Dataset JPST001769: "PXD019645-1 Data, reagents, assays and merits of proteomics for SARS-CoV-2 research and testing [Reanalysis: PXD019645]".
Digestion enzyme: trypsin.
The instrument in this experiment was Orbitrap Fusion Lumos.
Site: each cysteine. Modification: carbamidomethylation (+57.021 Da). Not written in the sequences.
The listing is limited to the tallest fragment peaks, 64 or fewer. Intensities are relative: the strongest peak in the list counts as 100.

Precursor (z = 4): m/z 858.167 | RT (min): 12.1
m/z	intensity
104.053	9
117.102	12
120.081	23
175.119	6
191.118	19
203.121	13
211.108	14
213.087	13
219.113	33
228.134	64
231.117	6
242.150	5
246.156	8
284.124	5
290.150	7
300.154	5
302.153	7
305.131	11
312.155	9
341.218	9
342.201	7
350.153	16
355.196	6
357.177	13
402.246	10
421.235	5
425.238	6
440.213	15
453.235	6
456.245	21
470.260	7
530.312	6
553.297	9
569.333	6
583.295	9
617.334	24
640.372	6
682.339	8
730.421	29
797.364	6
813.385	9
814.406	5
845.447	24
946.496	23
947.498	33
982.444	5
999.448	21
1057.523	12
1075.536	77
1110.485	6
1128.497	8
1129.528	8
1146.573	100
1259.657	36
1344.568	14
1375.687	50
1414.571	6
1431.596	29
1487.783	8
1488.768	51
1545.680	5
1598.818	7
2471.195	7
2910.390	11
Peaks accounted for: 104.053: immonium M | 120.081: immonium F | 191.118: a(2) | 219.113: b(2) | 284.124: int(APD) | 302.153: int(AMV) | 312.155: int(PDV) | 341.218: int(VQI) | 350.153: b(3) | 440.213: int(PDVQ) | 456.245: int(DVQI) | 470.260: int(VQIE) | 553.297: int(PDVQI) | 583.295: y(5) | 682.339: int(PDVQIE) | 813.385: y(7) | 999.448: y(9) | 1057.523: y(20)^2 | 1110.485: y(10)-H2O | 1128.497: y(10) | 1344.568: y(12) | 1414.571: y(13)-NH3 | 1431.596: y(13) | 2471.195: y(23) | 2910.390: y(27)
Suggested sequence: FAMVAPDVQIEDGKGTILISSEEGETEANNHK
Estimated probability: 0.90
Modifications: none; Elemental formula: C146H233N39O54S; Calculated mass: 3428.6406 Da; Cleavages seen: 11 of 31; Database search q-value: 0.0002; Observed mass: 3428.639 Da; Residues whose order the peaks leave open: F1-A2, V4-A5, P6-Q9, I10-D12, G13-I19, S21-E22, G24-E25, T26-E27, A28-K32